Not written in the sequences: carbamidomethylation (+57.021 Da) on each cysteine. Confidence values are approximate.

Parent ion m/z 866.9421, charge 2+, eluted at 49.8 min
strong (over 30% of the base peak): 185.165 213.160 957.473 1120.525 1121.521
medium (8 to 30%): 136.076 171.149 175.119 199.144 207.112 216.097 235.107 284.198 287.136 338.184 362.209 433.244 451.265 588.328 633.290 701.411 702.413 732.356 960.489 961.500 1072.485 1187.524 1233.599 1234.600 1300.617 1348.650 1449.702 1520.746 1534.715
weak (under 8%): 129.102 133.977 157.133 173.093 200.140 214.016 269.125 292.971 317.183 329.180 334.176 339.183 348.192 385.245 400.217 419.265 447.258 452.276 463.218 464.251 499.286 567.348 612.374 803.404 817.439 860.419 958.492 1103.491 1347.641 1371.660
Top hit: IVATNICGSDLHIYR with an M+1 precursor (0.80); alternatively other (0.20)
Neutral mass: 1731.870 Da (M+1 peak)
Interpreted peaks: 136.076 (imm. Y); 175.119 (y1); 185.165 (a2); 213.160 (b2); 269.125 (int ATN-H2O); 284.198 (b3); 287.136 (int ATN); 329.180 (int TNI); 338.184 (y2); 385.245 (b4); 400.217 (int ATNI); 451.265 (y3); 499.286 (b5); 588.328 (y4); 612.374 (b6); 701.411 (y5); 702.413 (y5 M+1); 960.489 (y8); 961.500 (y8 M+1); 1103.491 (y9-NH3); 1120.525 (y9); 1121.521 (y9 M+1); 1233.599 (y10); 1234.600 (y10 M+1); 1347.641 (y11); 1348.650 (y11 M+1)

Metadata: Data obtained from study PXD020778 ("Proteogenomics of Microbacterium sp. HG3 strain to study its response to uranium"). The sample derives from Microbacterium sp. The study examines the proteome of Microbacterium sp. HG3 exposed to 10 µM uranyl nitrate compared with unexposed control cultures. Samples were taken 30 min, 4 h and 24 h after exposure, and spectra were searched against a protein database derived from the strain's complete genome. Proteolysis was carried out with trypsin. The instrument in this experiment was Q Exactive HF.